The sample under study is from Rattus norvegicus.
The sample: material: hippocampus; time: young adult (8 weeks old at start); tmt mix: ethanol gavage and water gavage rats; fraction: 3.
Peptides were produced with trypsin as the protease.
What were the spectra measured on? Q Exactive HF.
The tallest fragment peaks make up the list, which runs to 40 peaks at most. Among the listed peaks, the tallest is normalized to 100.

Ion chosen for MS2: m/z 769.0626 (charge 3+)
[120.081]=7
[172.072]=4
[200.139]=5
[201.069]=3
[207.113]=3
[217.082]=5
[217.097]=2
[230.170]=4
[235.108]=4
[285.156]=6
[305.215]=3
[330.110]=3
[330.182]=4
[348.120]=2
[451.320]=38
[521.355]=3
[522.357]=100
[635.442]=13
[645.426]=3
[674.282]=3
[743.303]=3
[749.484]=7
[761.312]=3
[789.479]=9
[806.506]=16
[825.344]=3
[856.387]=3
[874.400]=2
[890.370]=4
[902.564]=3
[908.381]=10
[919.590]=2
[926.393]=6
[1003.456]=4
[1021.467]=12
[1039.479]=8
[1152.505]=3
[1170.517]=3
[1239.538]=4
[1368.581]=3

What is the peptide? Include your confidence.
FSLSC[Carbamidomethyl]TETLMSELGNIAK[TMTpro] (firm, 99%)

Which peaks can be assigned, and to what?
* 120.081 = immonium F
* 172.072 = internal-GN
* 207.113 = a2
* 217.082 = internal-SE
* 217.097 = b2-H2O
* 235.108 = b2
* 285.156 = internal-LGN
* 305.215 = whole tag
* 330.110 = internal-MSE-H2O
* 330.182 = b3-H2O
* 348.120 = internal-MSE
* 451.320 = y1
* 522.357 = y2
* 635.442 = y3
* 749.484 = y4
* 789.479 = y5-NH3
* 806.506 = y5
* 825.344 = b7
* 902.564 = y6-NH3
* 908.381 = b8-H2O
* 919.590 = y6
* 926.393 = b8
* 1021.467 = b9-H2O
* 1039.479 = b9
* 1152.505 = b10-H2O
* 1170.517 = b10
* 1239.538 = b11-H2O
* 1368.581 = b12-H2O